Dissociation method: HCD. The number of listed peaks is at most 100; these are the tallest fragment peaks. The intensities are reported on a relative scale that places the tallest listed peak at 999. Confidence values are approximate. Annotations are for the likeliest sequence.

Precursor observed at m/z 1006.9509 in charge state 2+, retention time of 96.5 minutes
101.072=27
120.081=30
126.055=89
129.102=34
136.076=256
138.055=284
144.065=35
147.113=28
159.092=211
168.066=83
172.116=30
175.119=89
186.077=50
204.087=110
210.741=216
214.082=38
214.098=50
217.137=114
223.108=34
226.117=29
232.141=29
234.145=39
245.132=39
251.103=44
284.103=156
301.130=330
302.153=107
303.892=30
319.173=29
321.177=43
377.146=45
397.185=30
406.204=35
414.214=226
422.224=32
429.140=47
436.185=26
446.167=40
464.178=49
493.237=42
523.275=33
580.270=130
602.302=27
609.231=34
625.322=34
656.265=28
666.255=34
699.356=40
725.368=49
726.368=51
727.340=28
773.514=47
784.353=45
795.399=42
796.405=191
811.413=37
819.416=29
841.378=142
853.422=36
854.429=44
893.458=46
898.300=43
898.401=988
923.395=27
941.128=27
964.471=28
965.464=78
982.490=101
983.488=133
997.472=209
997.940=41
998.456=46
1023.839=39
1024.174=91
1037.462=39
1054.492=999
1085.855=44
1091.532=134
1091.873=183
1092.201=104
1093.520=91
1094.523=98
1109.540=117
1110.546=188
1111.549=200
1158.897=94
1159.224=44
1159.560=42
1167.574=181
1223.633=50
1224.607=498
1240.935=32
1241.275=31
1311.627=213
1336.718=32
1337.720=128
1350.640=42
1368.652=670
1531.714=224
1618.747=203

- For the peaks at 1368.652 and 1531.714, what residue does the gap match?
  The peaks are 163.062 apart, matching tyrosine (Y) with residue mass 163.063.

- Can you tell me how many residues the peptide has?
  Length: 22 residues.

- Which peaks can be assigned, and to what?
  175.119 → y1
232.141 → y2
319.173 → y3
406.204 → y4
493.237 → y5
580.270 → y6
727.340 → y7
784.353 → y8
841.378 → y9
898.401 → y10
997.472 → y11
1054.492 → y12
1167.574 → y13
1224.607 → y14
1311.627 → y15
1368.652 → y16
1531.714 → y17
1618.747 → y18
1037.462 → y12-17
1350.640 → y16-18
214.082 → b3-18
377.146 → b4-18
464.178 → b5-18
997.940 → precursor-18^2
223.108 → int SY-28
251.103 → int SY
120.081 → F immonium
136.076 → Y immonium

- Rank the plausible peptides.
  GSSYSYGSGLGVGGGFSSSSGR
Assignment confidence: firm